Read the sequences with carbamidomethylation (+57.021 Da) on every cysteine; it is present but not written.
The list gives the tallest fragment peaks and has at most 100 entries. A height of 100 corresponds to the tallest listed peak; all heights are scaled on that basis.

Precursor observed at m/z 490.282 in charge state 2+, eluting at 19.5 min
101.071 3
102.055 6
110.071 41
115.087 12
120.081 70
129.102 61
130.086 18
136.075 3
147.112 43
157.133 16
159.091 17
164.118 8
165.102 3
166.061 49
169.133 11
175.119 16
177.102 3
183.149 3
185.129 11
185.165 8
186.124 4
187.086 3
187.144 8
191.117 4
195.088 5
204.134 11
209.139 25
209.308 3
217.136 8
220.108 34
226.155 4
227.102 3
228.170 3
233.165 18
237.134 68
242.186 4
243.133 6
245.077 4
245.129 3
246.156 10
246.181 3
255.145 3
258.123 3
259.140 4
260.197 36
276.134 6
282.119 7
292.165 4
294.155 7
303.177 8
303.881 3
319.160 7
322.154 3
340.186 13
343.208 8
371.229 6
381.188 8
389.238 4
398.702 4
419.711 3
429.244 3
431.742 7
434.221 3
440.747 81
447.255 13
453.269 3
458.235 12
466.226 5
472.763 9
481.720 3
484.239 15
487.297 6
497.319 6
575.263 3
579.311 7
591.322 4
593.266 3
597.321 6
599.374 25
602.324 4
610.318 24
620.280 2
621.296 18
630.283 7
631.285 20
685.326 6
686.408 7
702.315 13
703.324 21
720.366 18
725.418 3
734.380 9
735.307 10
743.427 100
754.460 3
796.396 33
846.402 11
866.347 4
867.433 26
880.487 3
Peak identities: y1 +K 147.112; y2 +L 260.197; y3 +E 389.238; y5 +PL 599.374; y6 +S 686.408; y7 +G 743.427; y8 +H 880.487; y8(2+) 440.747; b2 +VH 237.134; b3 +G 294.155; b4 +S 381.188; b6 +PL 591.322; b7 +E 720.366; y1-H2O 129.102; y1-NH3 130.086; y2-H2O 242.186; y3-H2O 371.229; y7-H2O 725.418; y8-H2O(2+) 431.742; a2 209.139; internal HGS 282.119; internal PLE 340.186; internal PLEL 453.269; E immonium 102.055; H immonium 110.071
Ranked matches:
1) VHGSPLELK [99%]
Chemical formula: C44H74N12O13 | Theoretical neutral mass: 978.5498 Da | Intensity explained: 45% | Bonds covered: 7 of 8 | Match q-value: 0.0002 | Organism: Homo sapiens

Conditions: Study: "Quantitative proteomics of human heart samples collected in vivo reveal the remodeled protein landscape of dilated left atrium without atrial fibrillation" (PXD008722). Species: Homo sapiens. The protease used was trypsin. The mass spectrometer used was Q Exactive, with HCD as the fragmentation method.